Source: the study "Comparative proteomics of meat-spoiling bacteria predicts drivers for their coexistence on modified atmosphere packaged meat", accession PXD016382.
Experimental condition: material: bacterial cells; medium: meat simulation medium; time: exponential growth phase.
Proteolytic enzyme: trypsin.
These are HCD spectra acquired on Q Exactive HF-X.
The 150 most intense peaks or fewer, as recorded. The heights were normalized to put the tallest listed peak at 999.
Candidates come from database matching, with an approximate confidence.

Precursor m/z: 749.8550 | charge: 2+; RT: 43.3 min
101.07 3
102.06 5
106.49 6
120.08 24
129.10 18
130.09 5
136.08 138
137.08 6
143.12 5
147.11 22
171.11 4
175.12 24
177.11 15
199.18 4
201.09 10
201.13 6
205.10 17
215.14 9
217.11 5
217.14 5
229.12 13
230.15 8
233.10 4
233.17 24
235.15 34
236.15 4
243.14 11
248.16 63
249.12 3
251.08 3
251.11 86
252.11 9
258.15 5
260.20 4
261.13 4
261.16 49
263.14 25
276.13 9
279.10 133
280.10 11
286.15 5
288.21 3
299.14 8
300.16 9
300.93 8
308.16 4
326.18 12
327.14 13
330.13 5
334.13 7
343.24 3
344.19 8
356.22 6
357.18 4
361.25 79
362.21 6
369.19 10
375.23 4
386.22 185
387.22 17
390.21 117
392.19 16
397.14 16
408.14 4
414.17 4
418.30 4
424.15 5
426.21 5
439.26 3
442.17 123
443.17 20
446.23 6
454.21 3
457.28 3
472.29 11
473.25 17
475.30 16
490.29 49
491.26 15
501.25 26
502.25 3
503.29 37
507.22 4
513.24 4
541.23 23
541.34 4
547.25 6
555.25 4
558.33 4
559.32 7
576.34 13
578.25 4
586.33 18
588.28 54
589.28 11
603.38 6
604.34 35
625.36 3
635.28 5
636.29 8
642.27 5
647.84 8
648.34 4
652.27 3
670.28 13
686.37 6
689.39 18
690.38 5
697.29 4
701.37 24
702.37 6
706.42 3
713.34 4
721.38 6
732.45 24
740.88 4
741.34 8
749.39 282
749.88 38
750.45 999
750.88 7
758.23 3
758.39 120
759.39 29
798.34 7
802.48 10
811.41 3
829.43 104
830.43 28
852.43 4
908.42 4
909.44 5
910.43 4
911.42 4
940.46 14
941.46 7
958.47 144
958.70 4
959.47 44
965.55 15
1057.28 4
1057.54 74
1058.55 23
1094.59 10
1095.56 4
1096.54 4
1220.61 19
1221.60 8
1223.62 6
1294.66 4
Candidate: DYYVEAGLSDPNR
Match confidence: secure, 99%
PTMs: none
Monoisotopic mass: 1497.6736 Da
Precursor mass error: +14.6 ppm
Bonds covered: 10 of 12
From protein: Prolyl oligopeptidase family serine peptidase (RAK27_17360, A0AAW9K6V8)
Position in protein: 97-109
Taxon: Carnobacterium maltaromaticum
Annotated peaks:
mz,ion
175.12,y1
386.22,y3
501.25,y4
588.28,y5
701.37,y6
758.39,y7
829.43,y8
958.47,y9
1057.54,y10
1220.61,y11
279.10,b2
442.17,b3
541.23,b4
670.28,b5
798.34,b7
911.42,b8
369.19,y3-NH3
811.41,y8-H2O
940.46,y9-H2O
424.15,b3-H2O
652.27,b5-H2O
251.11,a2
414.17,a3
513.24,a4
741.34,p-NH3 2+
143.12,int GL-CO
171.11,int GL
201.09,int EA
201.13,int LS
229.12,int VE
235.15,int YV-CO
258.15,int GLS
263.14,int YV
299.14,int YY-CO
300.16,int VEA
327.14,int YY
357.18,int VEAG
392.19,int YVE
426.21,int YYV
555.25,int YYVE
102.06,immonium E
136.08,immonium Y
137.08,immonium Y isotope
236.15,int YV-CO isotope
252.11,a2 isotope
280.10,b2 isotope
387.22,y3 isotope
443.17,b3 isotope
502.25,y4 isotope
589.28,y5 isotope
702.37,y6 isotope
759.39,y7 isotope
830.43,y8 isotope
941.46,y9-H2O isotope
959.47,y9 isotope
1058.55,y10 isotope
1221.60,y11 isotope
Apparently also in the isolation window: GFAEEYLGEKVEK (2+), giving y1 147.11, b2 205.10, y3 375.23, y6 689.39, b6 697.29, y7 802.48, y8 965.55, y9 1094.59, y10 1223.62